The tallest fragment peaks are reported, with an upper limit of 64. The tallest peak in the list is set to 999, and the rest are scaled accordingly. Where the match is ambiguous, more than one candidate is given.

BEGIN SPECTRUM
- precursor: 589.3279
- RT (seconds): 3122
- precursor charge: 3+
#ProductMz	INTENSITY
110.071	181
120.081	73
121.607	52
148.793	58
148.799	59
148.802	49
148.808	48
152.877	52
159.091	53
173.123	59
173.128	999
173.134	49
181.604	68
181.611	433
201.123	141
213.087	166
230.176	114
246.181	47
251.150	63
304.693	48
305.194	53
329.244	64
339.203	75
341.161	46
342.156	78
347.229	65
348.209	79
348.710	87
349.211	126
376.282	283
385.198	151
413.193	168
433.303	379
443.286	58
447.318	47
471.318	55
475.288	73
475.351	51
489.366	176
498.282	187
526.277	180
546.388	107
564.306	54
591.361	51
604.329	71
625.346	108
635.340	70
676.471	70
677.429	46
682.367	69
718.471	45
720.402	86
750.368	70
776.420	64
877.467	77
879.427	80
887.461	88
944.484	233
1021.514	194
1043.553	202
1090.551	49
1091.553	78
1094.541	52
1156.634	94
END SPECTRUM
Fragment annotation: 376.28 (y(1) +K(tmt)), 433.30 (y(2) +G), 546.39 (y(3) +I), 677.43 (y(4) +M), 329.24 (b(1) +(tmt)-V), 443.29 (b(2) +N), 776.42 (b(5) +FEG), 877.47 (b(6) +T), 120.08 (Imm-F)
First choice: (tmt)-VNFEGTPDMIGK(tmt)
Probability correct: 0.99
Elemental formula: C73[13C]8H130N16[15N]2O23S; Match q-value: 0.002; From protein: tRNA-2-methylthio-N(6)-dimethylallyladenosine synthase (miaB, P0AEI3); Termini: one end was not made by the enzyme; Residues whose order the peaks leave open: F3-G5, P7-D8

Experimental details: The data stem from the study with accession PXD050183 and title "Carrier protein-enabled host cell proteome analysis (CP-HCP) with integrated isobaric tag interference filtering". This one is from Escherichia coli. Experimental condition: strain: DH5-alpha; material: cell lysate digest; medium: LB broth. Proteolysis was carried out with trypsin. The instrument in this experiment was Orbitrap Fusion; ions were fragmented by HCD.